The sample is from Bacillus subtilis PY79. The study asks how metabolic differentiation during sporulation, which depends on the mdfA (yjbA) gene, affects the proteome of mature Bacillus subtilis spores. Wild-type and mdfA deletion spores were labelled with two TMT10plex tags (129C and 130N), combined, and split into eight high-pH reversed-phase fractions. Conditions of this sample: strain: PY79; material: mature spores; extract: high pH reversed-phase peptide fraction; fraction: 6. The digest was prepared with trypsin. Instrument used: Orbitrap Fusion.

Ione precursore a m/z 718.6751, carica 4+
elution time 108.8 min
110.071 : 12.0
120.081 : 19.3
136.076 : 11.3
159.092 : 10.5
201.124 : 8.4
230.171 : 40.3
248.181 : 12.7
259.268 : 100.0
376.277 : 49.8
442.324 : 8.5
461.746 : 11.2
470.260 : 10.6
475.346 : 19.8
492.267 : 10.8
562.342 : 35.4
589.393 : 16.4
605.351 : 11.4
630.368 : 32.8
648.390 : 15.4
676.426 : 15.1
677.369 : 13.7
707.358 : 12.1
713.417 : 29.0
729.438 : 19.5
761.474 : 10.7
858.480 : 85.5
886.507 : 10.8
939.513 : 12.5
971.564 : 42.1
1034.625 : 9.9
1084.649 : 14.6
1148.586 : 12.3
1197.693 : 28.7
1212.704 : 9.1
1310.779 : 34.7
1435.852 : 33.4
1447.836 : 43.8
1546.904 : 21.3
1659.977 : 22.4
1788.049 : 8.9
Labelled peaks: 376.277 y1; 562.342 y3; 677.369 y4; 1034.625 y5; 1197.693 y6; 1310.779 y7; 1447.836 y8; 1546.904 y9; 1659.977 y10; 1788.049 y11; 630.368 b4; 729.438 b5; 858.480 b6; 971.564 b7; 1084.649 b8; 1212.704 b9; 110.071 immonium H; 136.076 immonium Y; 230.171 cleaved tag
Sequence: [+229.1629]-GTLEVEIIQLVHLYK[+229.1629]N[+0.9840]GEK[+229.1629]
Estimated probability: 99%
Not ruled out: none found
Modified residues: a TMT 6/10/11-plex tag on the N-terminus, a TMT 6/10/11-plex tag on K15, deamidation on N16 and a TMT 6/10/11-plex tag on K19
Formula: C123[13C]12H222N27[15N]3O37
Precursor error: -0.4 ppm
Share of listed intensity explained: 58%
Bond coverage: 14 of 18
Source protein: Arginine--tRNA ligase (argS, P46906)
Precursor neutral mass: 2870.671 Da